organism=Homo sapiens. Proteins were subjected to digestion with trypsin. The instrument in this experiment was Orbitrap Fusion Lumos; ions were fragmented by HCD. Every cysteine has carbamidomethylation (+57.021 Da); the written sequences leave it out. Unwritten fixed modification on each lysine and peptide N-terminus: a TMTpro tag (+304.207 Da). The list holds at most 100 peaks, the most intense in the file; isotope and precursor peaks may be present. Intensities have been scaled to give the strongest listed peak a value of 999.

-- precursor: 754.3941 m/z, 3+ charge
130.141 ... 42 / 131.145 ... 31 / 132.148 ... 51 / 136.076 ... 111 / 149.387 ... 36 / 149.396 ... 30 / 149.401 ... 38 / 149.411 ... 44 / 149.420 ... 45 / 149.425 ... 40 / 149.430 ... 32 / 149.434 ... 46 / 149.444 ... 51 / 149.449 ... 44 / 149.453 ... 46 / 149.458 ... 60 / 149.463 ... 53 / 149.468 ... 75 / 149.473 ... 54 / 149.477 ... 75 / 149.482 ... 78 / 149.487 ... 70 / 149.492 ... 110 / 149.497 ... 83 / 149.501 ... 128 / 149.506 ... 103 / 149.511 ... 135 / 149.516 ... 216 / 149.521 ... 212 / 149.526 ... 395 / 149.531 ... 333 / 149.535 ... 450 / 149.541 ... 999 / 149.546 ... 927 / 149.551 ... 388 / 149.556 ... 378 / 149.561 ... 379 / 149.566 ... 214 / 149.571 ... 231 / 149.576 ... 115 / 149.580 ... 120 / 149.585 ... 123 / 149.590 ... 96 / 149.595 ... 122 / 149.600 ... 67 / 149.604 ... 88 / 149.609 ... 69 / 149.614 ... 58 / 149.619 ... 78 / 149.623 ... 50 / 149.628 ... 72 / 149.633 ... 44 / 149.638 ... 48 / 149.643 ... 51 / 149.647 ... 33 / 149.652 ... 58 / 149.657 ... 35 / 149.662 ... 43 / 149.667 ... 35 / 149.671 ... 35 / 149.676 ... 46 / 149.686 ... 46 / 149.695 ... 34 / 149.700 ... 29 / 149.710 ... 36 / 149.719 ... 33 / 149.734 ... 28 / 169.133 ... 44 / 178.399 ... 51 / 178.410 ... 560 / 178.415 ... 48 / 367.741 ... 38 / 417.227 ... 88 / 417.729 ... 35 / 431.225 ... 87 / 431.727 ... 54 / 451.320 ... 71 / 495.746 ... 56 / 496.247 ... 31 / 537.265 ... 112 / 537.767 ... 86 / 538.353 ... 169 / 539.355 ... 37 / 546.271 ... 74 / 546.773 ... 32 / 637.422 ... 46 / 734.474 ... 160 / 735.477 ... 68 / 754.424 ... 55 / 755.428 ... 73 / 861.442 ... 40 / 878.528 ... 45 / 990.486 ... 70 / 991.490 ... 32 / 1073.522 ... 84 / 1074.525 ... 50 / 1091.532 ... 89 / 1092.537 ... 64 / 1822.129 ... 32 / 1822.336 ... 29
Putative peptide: E[Dehydrated]QGPYETYEGSPVSK
Confidence: speculative, 35%
Neutral mass: 2260.160 Da
Explained peaks:
451.32: y1
538.35: y2
637.42: y3
734.47: y4
367.74: y4++
878.53: y6
861.44: b5
990.49: b6
1091.53: b7
1073.52: b7-H2O
136.08: imm(Y)
130.14: tag reporter
131.15: tag reporter
132.15: tag reporter
539.36: y2 isotope
735.48: y4 isotope
991.49: b6 isotope
1074.53: b7-H2O isotope
1092.54: b7 isotope